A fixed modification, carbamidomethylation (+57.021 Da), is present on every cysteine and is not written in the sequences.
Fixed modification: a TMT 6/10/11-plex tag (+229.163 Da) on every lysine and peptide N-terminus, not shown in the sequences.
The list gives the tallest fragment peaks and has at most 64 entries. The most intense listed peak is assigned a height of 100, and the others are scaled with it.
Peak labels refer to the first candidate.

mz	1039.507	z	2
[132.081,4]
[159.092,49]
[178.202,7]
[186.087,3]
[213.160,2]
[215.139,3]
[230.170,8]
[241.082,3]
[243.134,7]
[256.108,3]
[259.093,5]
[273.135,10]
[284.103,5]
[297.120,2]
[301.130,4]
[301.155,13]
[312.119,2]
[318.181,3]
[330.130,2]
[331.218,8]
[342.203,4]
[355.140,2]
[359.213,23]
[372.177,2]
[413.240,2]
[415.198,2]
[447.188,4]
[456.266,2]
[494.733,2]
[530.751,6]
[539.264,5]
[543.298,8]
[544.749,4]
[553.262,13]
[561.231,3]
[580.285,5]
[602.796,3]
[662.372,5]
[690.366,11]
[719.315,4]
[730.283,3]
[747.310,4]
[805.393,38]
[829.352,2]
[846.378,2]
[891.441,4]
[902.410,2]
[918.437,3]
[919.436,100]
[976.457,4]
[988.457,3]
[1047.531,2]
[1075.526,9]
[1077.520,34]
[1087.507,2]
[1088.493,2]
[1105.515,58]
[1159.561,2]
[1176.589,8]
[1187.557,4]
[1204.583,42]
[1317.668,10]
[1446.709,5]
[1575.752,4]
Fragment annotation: b6 (919.436); b7 (1105.515); Imm-W (159.092); b8 (1204.583); b5 (805.393); a7 (1077.520); b1 (359.213); b4 (690.366); b9 (1317.668); int. NW-CO (273.135); a8 (1176.589); b3 (543.298); tag ion (230.170); a1 (331.218); int. IE (243.134); b10 (1446.709); a4 (662.372); int. EE (259.093); int. NW (301.130); int. VIE (342.203); a6 (891.441); int. PSFDNW (747.310); b8-NH3 (1187.557); b11 (1575.752); int. PSFD (447.188); int. EE-H2O (241.082); y2 (318.181); int. IE-CO (215.139); int. PSFDN (561.231); int. AN (186.087); b7-H2O (1087.507); int. IEE (372.177); int. VI (213.160); b7-NH3 (1088.493); y3-NH3 (415.198); b6-NH3 (902.410); int. EEA-H2O (312.119); b2 (456.266); int. EEA (330.130)
Interpretation: EPSFDNWVIEEANWL
ID confidence: 99%
Competing matches: nothing close
Molecular formula: C94[13C]4H137N20[15N]O29
Calculated monoisotopic mass: 2076.9996 Da
Cleavages seen: 12 of 14
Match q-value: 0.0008
Precursor neutral mass: 2076.999 Da
Specificity: one end was not made by the enzyme
Stretches of unproven order: A12-N13, W14-L15

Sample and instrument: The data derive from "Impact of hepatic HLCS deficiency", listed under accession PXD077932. Taxon: Mus musculus. Sample details: run type: fraction series; material: liver; genotype: Hlcs floxed; time: 24 h fasted; tmt mix: eGFP-injected control and iCre-injected Hlcs liver knockout; fraction: 14. The protease used was trypsin. Fragmentation was carried out by HCD, with Orbitrap Fusion Lumos as the instrument.